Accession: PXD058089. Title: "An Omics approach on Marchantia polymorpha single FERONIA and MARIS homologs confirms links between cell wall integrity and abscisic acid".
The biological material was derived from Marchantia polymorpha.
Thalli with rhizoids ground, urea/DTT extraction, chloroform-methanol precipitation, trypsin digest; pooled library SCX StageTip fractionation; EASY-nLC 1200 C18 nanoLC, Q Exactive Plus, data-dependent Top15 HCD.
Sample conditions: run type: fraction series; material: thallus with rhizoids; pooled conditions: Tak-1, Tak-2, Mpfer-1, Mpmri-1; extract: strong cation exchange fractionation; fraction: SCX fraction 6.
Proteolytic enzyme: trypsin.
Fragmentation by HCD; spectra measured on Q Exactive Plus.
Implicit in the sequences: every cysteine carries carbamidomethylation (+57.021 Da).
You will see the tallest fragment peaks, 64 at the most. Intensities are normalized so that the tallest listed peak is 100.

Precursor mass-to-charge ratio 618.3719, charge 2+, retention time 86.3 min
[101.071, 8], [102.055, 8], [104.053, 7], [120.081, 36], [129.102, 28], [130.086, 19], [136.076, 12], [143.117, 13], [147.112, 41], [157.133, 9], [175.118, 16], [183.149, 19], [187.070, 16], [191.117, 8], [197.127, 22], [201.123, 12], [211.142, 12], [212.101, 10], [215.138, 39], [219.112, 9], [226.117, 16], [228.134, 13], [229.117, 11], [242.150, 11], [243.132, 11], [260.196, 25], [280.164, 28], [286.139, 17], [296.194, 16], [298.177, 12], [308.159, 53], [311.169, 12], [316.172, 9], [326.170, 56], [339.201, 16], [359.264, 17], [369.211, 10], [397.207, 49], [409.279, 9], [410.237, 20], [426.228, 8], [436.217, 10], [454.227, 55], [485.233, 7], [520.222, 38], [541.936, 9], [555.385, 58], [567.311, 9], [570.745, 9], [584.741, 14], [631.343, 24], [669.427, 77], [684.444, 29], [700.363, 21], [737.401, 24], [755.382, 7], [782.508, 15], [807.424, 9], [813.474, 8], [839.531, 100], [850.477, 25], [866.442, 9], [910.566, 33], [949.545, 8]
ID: (-17.03)-QTLAGINPVVIK
Confidence in the match: 0.99
Could also be: none
Elemental formula: C57H98N14O16
Theoretical neutral mass: 1234.7285 Da
Error: +0.6 ppm
Cleavages seen: 8 of 11
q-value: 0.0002
Protein's organism: Marchantia polymorpha
Fragment assignments:
| m/z | ion |
|---|---|
| 839.531 | y8 |
| 669.427 | y6 |
| 555.385 | y5 |
| 326.170 | b3 |
| 454.227 | b5 |
| 308.159 | b3-H2O |
| 397.207 | b4 |
| 147.112 | y1 |
| 215.138 | internal-TL |
| 910.566 | y9 |
| 129.102 | y1-H2O |
| 260.196 | y2 |
| 197.127 | internal-PV |
| 410.237 | internal-NPVV |
| 130.086 | y1-NH3 |
| 359.264 | y3 |
| 296.194 | internal-PVV |
| 782.508 | y7 |
| 228.134 | internal-IN |
| 311.169 | internal-NPV |
| 298.177 | a3 |
| 242.150 | internal-LAG |
| 369.211 | a4 |
| 212.101 | internal-NP |
| 436.217 | b5-H2O |
| 567.311 | b6 |
| 409.279 | internal-PVVI |
| 101.071 | Imm-Q |